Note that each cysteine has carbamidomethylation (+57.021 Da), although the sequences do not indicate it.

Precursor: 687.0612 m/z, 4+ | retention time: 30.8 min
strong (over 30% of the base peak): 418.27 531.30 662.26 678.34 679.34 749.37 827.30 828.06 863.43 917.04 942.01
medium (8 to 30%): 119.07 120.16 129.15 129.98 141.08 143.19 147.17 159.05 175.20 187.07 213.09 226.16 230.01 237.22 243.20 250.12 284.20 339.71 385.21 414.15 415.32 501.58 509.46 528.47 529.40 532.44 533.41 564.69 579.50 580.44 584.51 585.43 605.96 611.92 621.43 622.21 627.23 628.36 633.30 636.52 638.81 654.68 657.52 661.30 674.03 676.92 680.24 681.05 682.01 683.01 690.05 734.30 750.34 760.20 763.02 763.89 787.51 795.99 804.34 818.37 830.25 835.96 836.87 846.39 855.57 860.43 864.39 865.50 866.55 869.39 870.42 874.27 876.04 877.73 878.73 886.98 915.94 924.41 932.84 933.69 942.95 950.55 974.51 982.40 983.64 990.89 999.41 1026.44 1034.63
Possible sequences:
1. GEDSSEEKHLEEPGETQNAFLNER (very high)
Modified residues: none
Elemental formula: C113H173N33O47
Precursor mass error: -0.2 ppm
Matched intensity: 39%
Backbone bonds with an ion: 11 of 23
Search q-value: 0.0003
From protein: Secretogranin-1 (CHGB, P05060)
Organism: Homo sapiens
Precursor neutral mass: 2744.216 Da
Residues the ladder does not order: G1-E2, D3-H9, L10-E11, E12-G14, T16-Q17, N22-E23
Fragment ions:
mz,ion
678.34,y5
531.30,y4
827.30,b15^2
863.43,y7
679.34,y5 iso1
942.01,b17^2
749.37,y6
418.27,y3
864.39,y7 iso1
763.02,b14^2
120.16,imm F
734.30,b7 or b13^2
532.44,y4 iso1
974.51,y8-NH3
175.20,y1
187.07,b2
750.34,y6 iso1
159.05,a2
999.41,b9
846.39,y7-NH3
661.30,y5-NH3
982.40,b9-NH3
621.43,b11^2
1034.63,b19^2

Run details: The sample originates from Homo sapiens. Experimental condition: material: cerebrospinal fluid. Digestion: trypsin. Mass spectrometer Orbitrap Fusion Lumos, fragmentation HCD. Fragment m/z values are accurate only to about 0.5.